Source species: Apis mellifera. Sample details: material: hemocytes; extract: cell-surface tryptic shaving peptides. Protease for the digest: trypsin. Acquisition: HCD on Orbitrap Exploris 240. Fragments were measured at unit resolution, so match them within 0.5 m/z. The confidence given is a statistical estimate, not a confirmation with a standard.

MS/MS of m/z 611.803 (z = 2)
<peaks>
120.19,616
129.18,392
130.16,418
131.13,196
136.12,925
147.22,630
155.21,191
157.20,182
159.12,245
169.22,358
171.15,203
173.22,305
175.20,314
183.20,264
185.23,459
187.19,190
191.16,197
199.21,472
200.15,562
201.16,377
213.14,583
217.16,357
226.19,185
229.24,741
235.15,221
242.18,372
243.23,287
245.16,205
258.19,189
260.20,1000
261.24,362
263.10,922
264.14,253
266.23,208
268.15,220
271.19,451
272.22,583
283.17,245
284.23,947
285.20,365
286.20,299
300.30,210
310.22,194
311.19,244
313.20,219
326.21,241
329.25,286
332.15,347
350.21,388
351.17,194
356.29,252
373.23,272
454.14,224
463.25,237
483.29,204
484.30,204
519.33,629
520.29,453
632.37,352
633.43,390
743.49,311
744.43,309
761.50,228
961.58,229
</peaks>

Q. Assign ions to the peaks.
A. 260.20 is y2, 263.10 is b2, 147.22 is y1, 519.33 is y5, 120.19 is a1, 129.18 is y1-H2O, 350.21 is b3, 242.18 is y2-H2O, 632.37 is y6, 332.15 is b3-H2O, 463.25 is b4, 761.50 is b7, 235.15 is a2, 245.16 is b2-H2O

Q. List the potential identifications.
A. M(ox)DSIQIGSDLK, probability 99%

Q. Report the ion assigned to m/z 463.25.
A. The signal at m/z 463.25 corresponds to b4, namely the first 4 residues (MDSI), charge 1+.

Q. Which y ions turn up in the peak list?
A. y1, y2, y5 and y6.

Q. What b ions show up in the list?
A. b2, b3, b4 and b7.

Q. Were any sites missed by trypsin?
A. None were missed.